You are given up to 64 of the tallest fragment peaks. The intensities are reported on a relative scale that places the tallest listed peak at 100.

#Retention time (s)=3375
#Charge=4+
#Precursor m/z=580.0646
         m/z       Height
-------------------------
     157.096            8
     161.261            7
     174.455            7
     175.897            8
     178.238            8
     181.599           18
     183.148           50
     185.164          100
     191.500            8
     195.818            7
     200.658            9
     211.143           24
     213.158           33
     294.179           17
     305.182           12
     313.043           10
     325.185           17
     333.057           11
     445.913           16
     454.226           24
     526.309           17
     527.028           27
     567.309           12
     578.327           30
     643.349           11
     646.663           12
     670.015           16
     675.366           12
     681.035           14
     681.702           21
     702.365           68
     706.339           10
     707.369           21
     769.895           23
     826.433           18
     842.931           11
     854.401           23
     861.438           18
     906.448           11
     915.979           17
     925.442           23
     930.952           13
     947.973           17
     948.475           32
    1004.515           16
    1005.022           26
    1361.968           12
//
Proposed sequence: VLPLNELKDKLEAM[+15.9949]EGVQFK, almost certain
Elemental formula: C104H173N25O32S
Calculated mass: 2316.2399 Da
Bond coverage: 10 of 19
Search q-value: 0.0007
Stretches of unproven order: V1-L2, N5-E6, K8-E12, G16-Q18, F19-K20
Labelled peaks:
mz,ion
294.18,y2
578.33,y5
707.37,y6
854.40,y7
925.44,y8
769.90,y13(2+)
826.43,y14(2+)
947.97,y16(2+)
1004.52,y17(2+)
670.02,y17(3+)
702.37,y18(3+)
527.03,y18(4+)
213.16,b2
675.37,b18(3+)
861.44,y8-CH4SO
915.98,y16-CH4SO(2+)
185.16,a2
157.10,int GV
183.15,int LP-CO
211.14,int LP
325.19,int PLN
454.23,int PLNE
567.31,int PLNEL
948.48,y16(2+) M+1
1005.02,y17(2+) M+1

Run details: Proteolytic enzyme: trypsin. Data were collected with HCD fragmentation on Orbitrap Fusion Lumos.